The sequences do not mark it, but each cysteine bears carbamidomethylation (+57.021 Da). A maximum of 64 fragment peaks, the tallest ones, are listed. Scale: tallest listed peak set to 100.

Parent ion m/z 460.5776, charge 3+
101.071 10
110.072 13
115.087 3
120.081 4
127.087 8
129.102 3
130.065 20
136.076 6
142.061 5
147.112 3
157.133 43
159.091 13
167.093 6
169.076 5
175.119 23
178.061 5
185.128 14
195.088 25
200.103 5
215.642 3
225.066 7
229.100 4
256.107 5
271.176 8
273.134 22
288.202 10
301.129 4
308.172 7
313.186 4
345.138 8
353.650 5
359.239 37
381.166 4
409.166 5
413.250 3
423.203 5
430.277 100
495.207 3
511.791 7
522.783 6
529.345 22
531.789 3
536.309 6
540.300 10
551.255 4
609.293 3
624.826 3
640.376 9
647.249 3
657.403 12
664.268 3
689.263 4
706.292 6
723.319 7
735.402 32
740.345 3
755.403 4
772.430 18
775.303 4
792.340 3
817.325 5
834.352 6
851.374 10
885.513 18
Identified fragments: y(1) = 175.119 | y(2) = 288.202 | y(3) = 359.239 | y(4) = 430.277 | y(4)++ = 215.642 | y(5) = 529.345 | y(6) = 657.403 | y(7) = 772.430 | y(8) = 885.513 | y(9)++ = 511.791 | y(10)++ = 540.300 | b(2) = 301.129 | b(4) = 495.207 | b(6) = 723.319 | b(7) = 851.374 | y(2)-NH3 = 271.176 | y(4)-NH3 = 413.250 | y(6)-NH3 = 640.376 | y(7)-NH3 = 755.403 | y(10)-NH3++ = 531.789 | y(11)-NH3++ = 624.826 | b(6)-NH3 = 706.292 | b(6)-NH3++ = 353.650 | b(7)-NH3 = 834.352 | a(2) = 273.134 | int AL-CO = 157.133 | int GH-CO = 167.093 | int AL = 185.128 | int GH = 195.088 | int GHL = 308.172 | int WGH = 381.166 | immonium Q = 101.071 | immonium H = 110.072 | immonium W = 159.091
ID: NWGHLDQVAALR
Reliability: high
Mods: none | Elemental formula: C61H94N20O17 | Calculated mass: 1378.7106 Da | Mass error: +0.3 ppm | Intensity explained: 73% | Protein match: Liver carboxylesterase 1 (CES1, P23141) | Taxon: Homo sapiens | Measured neutral mass: 1378.711 Da | Order not fixed by the main ion series: N1-W2

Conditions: The sample was sourced from Homo sapiens. Conditions of this sample: run type: fraction series; strain: MHCC97H; material: cells; health: hepatocellular carcinoma; method: Q Exactive, data-dependent LC-MS/MS; fraction: fraction 10. The fragments were produced by HCD.